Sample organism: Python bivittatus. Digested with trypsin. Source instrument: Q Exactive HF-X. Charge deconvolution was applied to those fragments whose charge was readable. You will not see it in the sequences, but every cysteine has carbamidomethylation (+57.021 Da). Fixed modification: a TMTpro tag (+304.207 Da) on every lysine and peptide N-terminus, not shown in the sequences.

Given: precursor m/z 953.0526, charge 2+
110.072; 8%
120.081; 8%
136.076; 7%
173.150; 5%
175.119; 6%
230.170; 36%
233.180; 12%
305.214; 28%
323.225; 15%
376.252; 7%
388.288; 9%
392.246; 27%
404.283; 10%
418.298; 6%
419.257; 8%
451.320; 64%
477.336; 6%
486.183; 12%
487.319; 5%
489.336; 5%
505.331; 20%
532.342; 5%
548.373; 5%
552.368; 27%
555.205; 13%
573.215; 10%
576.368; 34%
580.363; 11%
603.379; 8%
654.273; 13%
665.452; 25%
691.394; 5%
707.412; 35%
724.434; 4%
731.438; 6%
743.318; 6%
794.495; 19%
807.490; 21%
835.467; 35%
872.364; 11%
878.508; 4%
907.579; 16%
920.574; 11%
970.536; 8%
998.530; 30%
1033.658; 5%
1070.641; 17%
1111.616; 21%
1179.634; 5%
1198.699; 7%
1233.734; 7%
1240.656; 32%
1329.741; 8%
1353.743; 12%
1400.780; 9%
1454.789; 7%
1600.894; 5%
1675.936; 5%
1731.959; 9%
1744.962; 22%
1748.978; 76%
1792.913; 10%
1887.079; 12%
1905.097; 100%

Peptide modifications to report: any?
No modification to report.

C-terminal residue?
Lysine, symbol K.

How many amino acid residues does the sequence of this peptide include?
Peptide length = 11 residues.

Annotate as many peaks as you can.
y1 +K 451.320
y2 +T 552.368
y3 +L 665.452
y4 +E 794.495
y5 +L 907.579
y6 +Y 1070.641
y7 +Q 1198.699
y8 +M 1329.741
y9 +A 1400.780
b1 +S 392.246
b2 +I 505.331
b3 +A 576.368
b4 +M 707.412
b5 +Q 835.467
b6 +Y 998.530
b7 +L 1111.616
b8 +E 1240.656
b9 +L 1353.743
b10 +T 1454.789
b2-H2O 487.319
a2 477.336
a3 548.373
a6 970.536
p 1905.097
immonium Y 136.076
cleaved tag 305.214

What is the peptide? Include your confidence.
SIAMQYLELTK
Est. probability: 0.99

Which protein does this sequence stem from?
von Willebrand factor A domain-containing protein 8 (VWA8, A0A9F2NQF7), residues 22 to 32.